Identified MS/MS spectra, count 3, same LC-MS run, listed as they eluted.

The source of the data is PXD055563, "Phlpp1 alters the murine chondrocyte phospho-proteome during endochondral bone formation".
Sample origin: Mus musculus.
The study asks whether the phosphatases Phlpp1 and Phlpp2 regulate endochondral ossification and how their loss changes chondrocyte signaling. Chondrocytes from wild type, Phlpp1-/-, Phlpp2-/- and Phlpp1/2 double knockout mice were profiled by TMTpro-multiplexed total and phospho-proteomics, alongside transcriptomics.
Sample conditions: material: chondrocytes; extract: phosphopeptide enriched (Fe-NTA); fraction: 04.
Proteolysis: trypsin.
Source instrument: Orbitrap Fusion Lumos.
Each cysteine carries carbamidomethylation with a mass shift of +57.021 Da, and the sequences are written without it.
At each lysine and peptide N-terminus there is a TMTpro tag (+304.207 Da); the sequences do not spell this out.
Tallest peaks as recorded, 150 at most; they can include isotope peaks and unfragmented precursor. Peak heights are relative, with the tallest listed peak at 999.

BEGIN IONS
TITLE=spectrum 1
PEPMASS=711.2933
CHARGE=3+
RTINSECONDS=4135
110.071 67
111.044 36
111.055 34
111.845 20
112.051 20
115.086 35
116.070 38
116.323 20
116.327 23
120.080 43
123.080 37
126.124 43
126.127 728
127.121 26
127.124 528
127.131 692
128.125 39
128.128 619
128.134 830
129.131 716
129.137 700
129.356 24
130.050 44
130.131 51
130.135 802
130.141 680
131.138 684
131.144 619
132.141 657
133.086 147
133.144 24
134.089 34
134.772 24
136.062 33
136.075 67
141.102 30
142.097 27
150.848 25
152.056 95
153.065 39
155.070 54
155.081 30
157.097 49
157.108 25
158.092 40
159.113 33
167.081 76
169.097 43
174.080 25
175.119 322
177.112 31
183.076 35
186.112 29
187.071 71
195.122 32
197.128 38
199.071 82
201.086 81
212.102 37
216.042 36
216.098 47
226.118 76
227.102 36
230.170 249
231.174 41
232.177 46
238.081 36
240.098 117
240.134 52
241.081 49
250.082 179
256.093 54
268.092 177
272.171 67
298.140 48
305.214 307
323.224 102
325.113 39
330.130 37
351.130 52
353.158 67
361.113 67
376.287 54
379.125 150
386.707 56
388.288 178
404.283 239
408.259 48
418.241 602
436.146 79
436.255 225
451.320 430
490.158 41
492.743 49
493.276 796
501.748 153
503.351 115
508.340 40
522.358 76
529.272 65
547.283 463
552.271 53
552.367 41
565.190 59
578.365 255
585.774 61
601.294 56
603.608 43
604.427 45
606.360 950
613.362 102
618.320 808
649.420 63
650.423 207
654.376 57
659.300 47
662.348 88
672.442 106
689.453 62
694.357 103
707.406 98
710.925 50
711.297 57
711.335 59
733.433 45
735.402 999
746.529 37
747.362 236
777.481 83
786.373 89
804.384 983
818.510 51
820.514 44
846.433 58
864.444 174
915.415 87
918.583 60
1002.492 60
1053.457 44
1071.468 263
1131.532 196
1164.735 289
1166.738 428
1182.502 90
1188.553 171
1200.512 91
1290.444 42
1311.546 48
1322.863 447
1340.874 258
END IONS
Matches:
1) MGLEES[+79.9663]S[+79.9663]EGEAEGSVR as its M+1 isotope	confident, 99%
Cleavages seen: 11 of 15
Species: Mus musculus
Order not fixed by the main ion series: S6-E8, G13-V15
Matched peaks:
m/z 126.12: reporter
m/z 126.13: reporter
m/z 127.12: reporter
m/z 127.12: reporter
m/z 127.13: reporter
m/z 128.13: reporter
m/z 128.13: reporter
m/z 128.13: reporter
m/z 129.13: reporter
m/z 129.14: reporter
m/z 130.13: reporter
m/z 130.14: reporter
m/z 130.14: reporter
m/z 131.14: reporter
m/z 131.14: reporter
m/z 132.14: reporter
m/z 133.14: reporter
m/z 157.11: y1-H2O
m/z 158.09: y1-NH3
m/z 175.12: y1
m/z 183.08: internal EA-H2O
m/z 187.07: internal EG
m/z 201.09: internal EA
m/z 305.21: whole tag
m/z 330.13: internal EAE
m/z 408.26: a1
m/z 418.24: y4
m/z 436.26: b1
m/z 493.28: b2
m/z 529.27: y5-H2O
m/z 547.28: y5
m/z 578.37: a3
m/z 601.29: y6-NH3
m/z 606.36: b3
m/z 618.32: y6
m/z 707.41: a4
m/z 735.40: b4
m/z 747.36: y7
m/z 786.37: y8-H2O
m/z 804.38: y8
m/z 846.43: b5-H2O
m/z 864.44: b5
m/z 915.42: y9-H2O

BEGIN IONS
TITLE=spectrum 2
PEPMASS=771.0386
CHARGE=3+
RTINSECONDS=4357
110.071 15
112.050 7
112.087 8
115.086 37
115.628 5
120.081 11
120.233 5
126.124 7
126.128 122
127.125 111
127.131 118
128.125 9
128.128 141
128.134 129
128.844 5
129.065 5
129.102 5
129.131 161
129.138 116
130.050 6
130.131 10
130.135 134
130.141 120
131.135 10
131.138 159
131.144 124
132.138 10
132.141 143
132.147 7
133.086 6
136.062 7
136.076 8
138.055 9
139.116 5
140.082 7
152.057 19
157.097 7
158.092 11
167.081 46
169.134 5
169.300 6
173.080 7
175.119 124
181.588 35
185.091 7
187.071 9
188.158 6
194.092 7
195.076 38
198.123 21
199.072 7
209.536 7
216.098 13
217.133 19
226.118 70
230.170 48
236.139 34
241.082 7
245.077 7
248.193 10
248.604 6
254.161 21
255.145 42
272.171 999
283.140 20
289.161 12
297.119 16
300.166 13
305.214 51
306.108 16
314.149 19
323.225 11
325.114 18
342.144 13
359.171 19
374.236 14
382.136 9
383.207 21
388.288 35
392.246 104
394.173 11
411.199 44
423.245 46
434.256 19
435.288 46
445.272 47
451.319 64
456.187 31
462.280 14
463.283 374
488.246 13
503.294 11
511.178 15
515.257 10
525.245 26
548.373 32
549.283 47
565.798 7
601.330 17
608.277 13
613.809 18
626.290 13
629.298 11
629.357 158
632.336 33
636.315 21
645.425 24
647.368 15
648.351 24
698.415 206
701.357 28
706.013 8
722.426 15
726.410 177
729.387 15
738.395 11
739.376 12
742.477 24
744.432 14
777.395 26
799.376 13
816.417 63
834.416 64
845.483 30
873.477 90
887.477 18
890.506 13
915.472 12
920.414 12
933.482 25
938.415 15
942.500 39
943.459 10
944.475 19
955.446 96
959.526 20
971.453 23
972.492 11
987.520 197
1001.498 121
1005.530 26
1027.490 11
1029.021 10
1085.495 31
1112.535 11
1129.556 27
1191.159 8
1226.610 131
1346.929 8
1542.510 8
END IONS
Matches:
1) SAPS[+79.9663]PFNPQGQSQITDPR	confident, 99%
Mass error: -1.1 ppm
Cleavages seen: 13 of 17
Species: Mus musculus
Order not fixed by the main ion series: P3-F6, T15-D16
Matched peaks:
m/z 112.09: imm(R-NH3)
m/z 120.08: imm(F)
m/z 126.12: reporter
m/z 126.13: reporter
m/z 127.13: reporter
m/z 127.13: reporter
m/z 128.13: reporter
m/z 128.13: reporter
m/z 128.13: reporter
m/z 129.13: reporter
m/z 129.14: reporter
m/z 130.13: reporter
m/z 130.14: reporter
m/z 130.14: reporter
m/z 131.14: reporter
m/z 131.14: reporter
m/z 131.14: reporter
m/z 132.14: reporter
m/z 132.14: reporter
m/z 132.15: reporter
m/z 158.09: y1-NH3
m/z 175.12: y1
m/z 198.12: internal PQ-CO
m/z 216.10: internal QS
m/z 226.12: internal PQ
m/z 254.16: y2-H2O
m/z 255.15: y2-NH3
m/z 272.17: y2
m/z 283.14: internal PQG
m/z 305.21: whole tag
m/z 359.17: internal PFN
m/z 392.25: b1
m/z 411.20: internal PQGQ
m/z 435.29: a2
m/z 445.27: b2-H2O
m/z 463.28: b2
m/z 488.25: y4
m/z 601.33: y5
m/z 613.81: y11^2
m/z 626.29: internal PQGQSQ
m/z 629.36: b4-H3PO4
m/z 726.41: b5-H3PO4
m/z 729.39: y6
m/z 816.42: y7
m/z 873.48: b6-H3PO4
m/z 943.46: a6
m/z 944.48: y8
m/z 971.45: b6
m/z 987.52: b7-H3PO4
m/z 1001.50: y9
m/z 1085.50: b7
m/z 1112.54: y10-NH3
m/z 1129.56: y10
m/z 1226.61: y11

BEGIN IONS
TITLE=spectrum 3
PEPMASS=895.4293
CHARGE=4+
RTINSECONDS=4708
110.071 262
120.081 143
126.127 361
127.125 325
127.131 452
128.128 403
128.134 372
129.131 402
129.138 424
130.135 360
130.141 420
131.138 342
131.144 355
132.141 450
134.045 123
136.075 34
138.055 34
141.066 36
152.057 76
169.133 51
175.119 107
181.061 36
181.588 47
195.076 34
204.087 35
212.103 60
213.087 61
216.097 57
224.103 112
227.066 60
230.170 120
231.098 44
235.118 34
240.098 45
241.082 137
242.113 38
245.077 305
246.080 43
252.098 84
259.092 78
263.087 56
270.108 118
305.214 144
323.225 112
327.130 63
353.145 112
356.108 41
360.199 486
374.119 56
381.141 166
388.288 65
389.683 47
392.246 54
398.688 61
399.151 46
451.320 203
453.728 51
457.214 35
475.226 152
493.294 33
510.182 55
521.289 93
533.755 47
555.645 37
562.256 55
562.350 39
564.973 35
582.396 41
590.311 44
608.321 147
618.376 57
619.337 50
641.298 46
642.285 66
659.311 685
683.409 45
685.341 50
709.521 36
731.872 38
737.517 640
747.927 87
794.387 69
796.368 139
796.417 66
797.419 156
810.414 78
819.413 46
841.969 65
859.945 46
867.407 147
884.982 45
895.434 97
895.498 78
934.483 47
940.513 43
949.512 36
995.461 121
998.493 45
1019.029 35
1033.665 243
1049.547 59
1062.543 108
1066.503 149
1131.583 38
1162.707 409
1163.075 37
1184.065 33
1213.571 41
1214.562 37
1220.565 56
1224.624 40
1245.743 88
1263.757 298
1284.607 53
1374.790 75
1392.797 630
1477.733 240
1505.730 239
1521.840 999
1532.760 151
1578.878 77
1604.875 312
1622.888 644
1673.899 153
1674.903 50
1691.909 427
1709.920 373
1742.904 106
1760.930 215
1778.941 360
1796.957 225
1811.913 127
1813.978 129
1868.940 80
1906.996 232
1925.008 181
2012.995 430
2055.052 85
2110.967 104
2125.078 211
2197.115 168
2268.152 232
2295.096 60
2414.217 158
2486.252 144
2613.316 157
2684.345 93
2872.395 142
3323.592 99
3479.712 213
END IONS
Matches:
1) SESPNSQADVGRPLS[+79.9663]GSGIAAFAQAHPSN[+0.9840]GQR	probable, 90%
Mass error: +0.3 ppm
Cleavages seen: 19 of 31
Species: Mus musculus
Order not fixed by the main ion series: P4-N5, S6-D9, V10-R12, P13-L14, S15-G18, I19-A20, G30-Q31
Matched peaks:
m/z 110.07: imm(H)
m/z 120.08: imm(F)
m/z 126.13: reporter
m/z 127.13: reporter
m/z 127.13: reporter
m/z 128.13: reporter
m/z 128.13: reporter
m/z 129.13: reporter
m/z 129.14: reporter
m/z 130.14: reporter
m/z 130.14: reporter
m/z 131.14: reporter
m/z 131.14: reporter
m/z 132.14: reporter
m/z 175.12: y1
m/z 305.21: whole tag
m/z 360.20: y3
m/z 389.68: y7-H2O^2
m/z 392.25: b1
m/z 398.69: y7^2
m/z 457.21: y4-H2O
m/z 475.23: y4
m/z 493.29: a2
m/z 521.29: b2
m/z 533.76: y10^2
m/z 562.26: y5
m/z 590.31: b3-H2O
m/z 608.32: b3
m/z 641.30: y6-H2O
m/z 642.29: y6-NH3
m/z 659.31: y6
m/z 796.37: y7
m/z 819.41: b5
m/z 867.41: y8
m/z 895.43: parent^4
m/z 995.46: y9
m/z 1066.50: y10
m/z 1213.57: y11
m/z 1220.57: b9
m/z 1284.61: y12
m/z 1532.76: b12
m/z 1742.90: b14
m/z 1811.91: b15-H3PO4
m/z 1868.94: b16-H3PO4
m/z 2013.00: b18-H3PO4
m/z 2110.97: b18
m/z 2197.12: b20-H3PO4
m/z 2268.15: b21-H3PO4
m/z 2295.10: b20
m/z 2486.25: b23-H3PO4